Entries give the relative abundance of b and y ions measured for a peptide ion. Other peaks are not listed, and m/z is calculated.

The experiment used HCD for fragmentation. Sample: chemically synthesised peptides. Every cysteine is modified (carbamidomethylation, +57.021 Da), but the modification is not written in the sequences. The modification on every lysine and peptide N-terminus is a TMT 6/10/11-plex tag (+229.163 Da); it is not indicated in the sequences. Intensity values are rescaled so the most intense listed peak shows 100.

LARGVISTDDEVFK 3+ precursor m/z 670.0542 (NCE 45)
262.18|1 = y2++
285.70|15 = b3++
314.21|12 = b4++
343.25|29 = b1
363.74|10 = b5++
376.28|87 = y1
414.29|19 = b2
420.29|6 = b6++
463.80|5 = b7++
514.33|3 = b8++
523.34|100 = y2
570.39|10 = b3
571.84|36 = b9++
622.41|28 = y3
627.41|5 = b4
629.35|88 = b10++
693.87|19 = b11++
726.48|8 = b5
751.46|18 = y4
839.57|4 = b6
866.48|10 = y5
926.60|3 = b7
981.51|5 = y6
1027.65|3 = b8
1082.56|5 = y7
1142.67|21 = b9
1169.59|5 = y8
1257.70|48 = b10
1282.67|2 = y9
1386.74|10 = b11
1485.81|1 = b12

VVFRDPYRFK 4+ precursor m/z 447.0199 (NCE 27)
313.86|1 = y5+++
329.24|3 = b1
366.24|4 = b4++
376.28|6 = y1
421.58|7 = b8+++
421.76|1 = y4++
423.76|88 = b5++
428.31|8 = b2
470.28|100 = y5++
472.28|4 = b6++
523.34|6 = y2
527.80|6 = y6++
553.81|2 = b7++
575.38|2 = b3

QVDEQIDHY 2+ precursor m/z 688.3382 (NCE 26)
319.14|44 = y2
358.23|6 = b1
434.17|20 = y3
457.30|6 = b2
547.25|5 = y4
572.32|30 = b3
597.80|90 = b8++
675.31|5 = y5
701.37|15 = b4
804.35|14 = y6
829.43|35 = b5
919.38|2 = y7
942.51|32 = b6
1018.45|4 = y8
1057.54|100 = b7